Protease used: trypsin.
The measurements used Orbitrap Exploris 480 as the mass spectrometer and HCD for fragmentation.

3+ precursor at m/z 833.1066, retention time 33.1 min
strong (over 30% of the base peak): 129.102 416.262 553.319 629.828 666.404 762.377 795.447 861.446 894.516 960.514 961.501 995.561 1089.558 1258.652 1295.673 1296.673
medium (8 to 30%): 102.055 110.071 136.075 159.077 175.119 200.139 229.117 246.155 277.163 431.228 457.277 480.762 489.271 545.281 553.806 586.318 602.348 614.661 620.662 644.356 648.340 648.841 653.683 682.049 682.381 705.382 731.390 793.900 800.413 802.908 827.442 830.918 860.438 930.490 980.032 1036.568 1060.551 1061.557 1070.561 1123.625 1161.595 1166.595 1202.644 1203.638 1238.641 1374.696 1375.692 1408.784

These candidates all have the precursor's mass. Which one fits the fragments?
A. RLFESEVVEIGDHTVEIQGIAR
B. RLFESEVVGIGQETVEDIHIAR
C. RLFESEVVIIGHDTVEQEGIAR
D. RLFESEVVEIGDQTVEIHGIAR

Candidate D. b and y ions matched to peaks: 16 for A, 7 for B, 8 for C and 22 for D.

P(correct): 99%
Ions assigned:
1089.558 → b9
861.446 → b7
795.447 → y7
553.319 → y5
960.514 → b8
1296.673 → y12 13C
894.516 → y8
416.262 → y4
762.377 → b6
1295.673 → y12
995.561 → y9
666.404 → y6
1203.638 → b10 13C
1375.692 → b12 13C
827.442 → prec-NH3^3+
1202.644 → b10
1374.696 → b12
1061.557 → a9
110.071 → immonium H
545.281 → b9^2+
102.055 → immonium E
648.841 → y12^2+ 13C
229.117 → internal EV
648.340 → y12^2+
175.119 → y1
1123.625 → y10
553.806 → y10-NH3^2+
480.762 → b8^2+
277.163 → y5^2+
246.155 → y2
1238.641 → y11
431.228 → b7^2+